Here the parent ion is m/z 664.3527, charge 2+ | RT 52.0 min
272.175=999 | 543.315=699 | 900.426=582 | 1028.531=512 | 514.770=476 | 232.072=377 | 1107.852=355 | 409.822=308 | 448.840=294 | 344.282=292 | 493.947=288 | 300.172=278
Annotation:
543.315: y(5)
900.426: y(8)
1028.531: y(9)
514.770: y(9)++
300.172: b(2)
272.175: a(2)
Interpretation: WLKDNQPLDAK [90%]
Theoretical neutral mass: 1326.6932 Da | Error: -1.8 ppm | Matched intensity: 65% | Cleavages seen: 3 of 10 | Residues whose order the peaks leave open: W1-L2, D4-Q6, P7-K11

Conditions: Taxonomy: Mus musculus. The digesting enzyme was trypsin. Spectra were acquired by HCD fragmentation; the instrument was Orbitrap Exploris 480.